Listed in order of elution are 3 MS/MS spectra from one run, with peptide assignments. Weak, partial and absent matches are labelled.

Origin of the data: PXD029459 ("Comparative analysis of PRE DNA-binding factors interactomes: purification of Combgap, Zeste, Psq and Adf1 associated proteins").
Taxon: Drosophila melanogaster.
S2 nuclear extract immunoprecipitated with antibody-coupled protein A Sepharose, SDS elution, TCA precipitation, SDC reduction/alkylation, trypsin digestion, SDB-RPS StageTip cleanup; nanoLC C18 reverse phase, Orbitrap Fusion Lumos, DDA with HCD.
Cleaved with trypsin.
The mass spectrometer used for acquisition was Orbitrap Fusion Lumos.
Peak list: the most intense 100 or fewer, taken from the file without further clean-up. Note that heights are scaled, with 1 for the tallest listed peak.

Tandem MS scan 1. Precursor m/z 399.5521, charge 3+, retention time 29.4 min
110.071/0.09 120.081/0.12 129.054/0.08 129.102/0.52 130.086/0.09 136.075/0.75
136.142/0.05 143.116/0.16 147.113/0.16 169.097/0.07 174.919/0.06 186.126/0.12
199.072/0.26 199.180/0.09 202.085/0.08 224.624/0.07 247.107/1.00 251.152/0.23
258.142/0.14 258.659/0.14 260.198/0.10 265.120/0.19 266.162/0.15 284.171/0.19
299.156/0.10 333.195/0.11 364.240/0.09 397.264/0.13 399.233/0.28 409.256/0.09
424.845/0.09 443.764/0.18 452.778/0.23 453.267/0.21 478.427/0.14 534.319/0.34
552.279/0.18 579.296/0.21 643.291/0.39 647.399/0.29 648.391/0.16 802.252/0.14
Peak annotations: Y immonium (136.075) | y1-H2O (129.102) | y4 (534.319) | y5 (647.399) | y8(2+) (452.778) | a2 (265.120) | y2 (284.171) | y8-H2O(2+) (443.764) | y1 (147.113) | y2-H2O (266.162) | y1-NH3 (130.086) | H immonium (110.071) | y7(2+) (409.256)
Top hit: EYSGLLHLHK - fairly confident
Calculated monoisotopic mass: 1195.6350 Da; Backbone bonds with an ion: 6 of 9; Protein match: Elongator complex protein 4 (Elp4, Q9VMQ7); Order taken from the database: E1-Y2, G4-L5, H7-L8

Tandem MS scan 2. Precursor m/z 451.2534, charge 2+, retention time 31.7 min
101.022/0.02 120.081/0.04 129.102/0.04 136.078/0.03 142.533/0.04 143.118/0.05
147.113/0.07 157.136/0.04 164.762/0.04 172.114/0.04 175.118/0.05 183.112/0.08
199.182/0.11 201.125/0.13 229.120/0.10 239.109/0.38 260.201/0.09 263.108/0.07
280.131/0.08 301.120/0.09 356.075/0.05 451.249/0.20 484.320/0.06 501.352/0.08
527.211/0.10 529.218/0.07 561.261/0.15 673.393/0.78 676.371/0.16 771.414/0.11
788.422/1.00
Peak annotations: y7 (788.422) | y6 (673.393) | a2 (201.125) | b2 (229.120) | y2 (260.201) | y4 (501.352) | y1 (147.113) | b5 (529.218) | y4-NH3 (484.320) | y1-H2O (129.102)
Top hit: LDGDQLLK - fairly confident
Calculated monoisotopic mass: 900.4916 Da; Backbone bonds with an ion: 6 of 7; Order taken from the database: G3-D4

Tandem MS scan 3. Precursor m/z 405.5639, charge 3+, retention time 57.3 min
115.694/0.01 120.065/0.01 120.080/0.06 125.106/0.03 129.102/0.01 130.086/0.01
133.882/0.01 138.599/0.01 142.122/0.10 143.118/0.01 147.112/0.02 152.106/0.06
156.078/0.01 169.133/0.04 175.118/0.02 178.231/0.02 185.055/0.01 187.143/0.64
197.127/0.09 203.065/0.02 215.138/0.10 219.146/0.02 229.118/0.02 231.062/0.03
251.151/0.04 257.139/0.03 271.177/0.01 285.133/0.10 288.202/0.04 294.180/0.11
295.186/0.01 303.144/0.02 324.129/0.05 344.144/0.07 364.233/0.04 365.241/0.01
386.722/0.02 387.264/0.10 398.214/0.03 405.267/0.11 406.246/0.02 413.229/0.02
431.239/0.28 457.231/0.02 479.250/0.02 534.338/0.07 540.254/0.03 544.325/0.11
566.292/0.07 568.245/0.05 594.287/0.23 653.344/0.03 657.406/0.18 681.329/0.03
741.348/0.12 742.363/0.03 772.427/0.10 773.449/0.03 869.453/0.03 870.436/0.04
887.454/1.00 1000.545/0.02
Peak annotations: y7 (887.454) | a2 (187.143) | y6 (772.427) | b2 (215.138) | b2-H2O (197.127) | y2 (288.202) | y7-NH3 (870.436) | y4-NH3(2+) (257.139) | y7-H2O (869.453) | y6(2+) (386.722) | int(ID) (229.118) | y8 (1000.545) | y1 (175.118) | y2-NH3 (271.177)
Top hit: TIIDELNQLR - tentative